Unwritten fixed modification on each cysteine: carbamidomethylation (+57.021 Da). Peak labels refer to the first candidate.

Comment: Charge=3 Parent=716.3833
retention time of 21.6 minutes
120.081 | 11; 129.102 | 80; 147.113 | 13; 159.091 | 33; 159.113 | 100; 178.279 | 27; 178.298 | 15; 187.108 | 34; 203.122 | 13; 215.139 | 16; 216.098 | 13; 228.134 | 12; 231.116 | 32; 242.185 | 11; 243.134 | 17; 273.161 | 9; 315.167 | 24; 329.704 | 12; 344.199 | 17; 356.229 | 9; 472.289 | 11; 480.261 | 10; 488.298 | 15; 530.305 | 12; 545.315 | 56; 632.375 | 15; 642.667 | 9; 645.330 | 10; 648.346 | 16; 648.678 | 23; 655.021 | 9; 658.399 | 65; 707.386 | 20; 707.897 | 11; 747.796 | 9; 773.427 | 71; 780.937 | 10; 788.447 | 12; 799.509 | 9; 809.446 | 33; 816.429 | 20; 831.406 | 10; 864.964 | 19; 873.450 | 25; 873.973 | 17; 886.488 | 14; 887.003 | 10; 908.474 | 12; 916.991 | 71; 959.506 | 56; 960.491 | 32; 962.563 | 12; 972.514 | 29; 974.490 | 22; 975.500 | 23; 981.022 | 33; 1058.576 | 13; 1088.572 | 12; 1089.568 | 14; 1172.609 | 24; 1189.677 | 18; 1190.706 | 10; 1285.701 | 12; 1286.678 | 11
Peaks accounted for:
120.081 → imm(F)
129.102 → y1-H2O
147.113 → y1
159.091 → imm(W)
159.113 → a2
187.108 → b2
216.098 → int(QS)
228.134 → int(VQ)
242.185 → int(KL)
273.161 → y5++
315.167 → b3
329.704 → y6++
356.229 → int(KLN)
480.261 → y8++
488.298 → y4
545.315 → y5
658.399 → y6
773.427 → y7
780.937 → y13++
809.446 → y14++
864.964 → y15-NH3++
908.474 → y16-NH3++
916.991 → y16++
959.506 → y8
972.514 → y17-NH3++
981.022 → y17++
1058.576 → y9
1089.568 → b10
1172.609 → y10
1285.701 → y11
Candidate: SVQSQGFKLNVWDIGGQRK, 0.99
Modified residues: none | Chemical formula: C95H151N29O28 | Explained intensity: 63% | Cleavages seen: 13 of 18 | From protein: ADP-ribosylation factor-like protein 3 (Arl3, Q9WUL7) | Measured neutral mass: 2146.128 Da

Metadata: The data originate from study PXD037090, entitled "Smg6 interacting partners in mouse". Species sampled: Mus musculus. Sample details: material: chromatoid body from testis; genotype: control (Smg6 floxed, Ngn3-Cre negative); extract: DDX4 immunoprecipitation (chromatoid body isolation). Digestion of the proteins employed trypsin. The instrument was LTQ Orbitrap Elite, and the fragmentation method was HCD.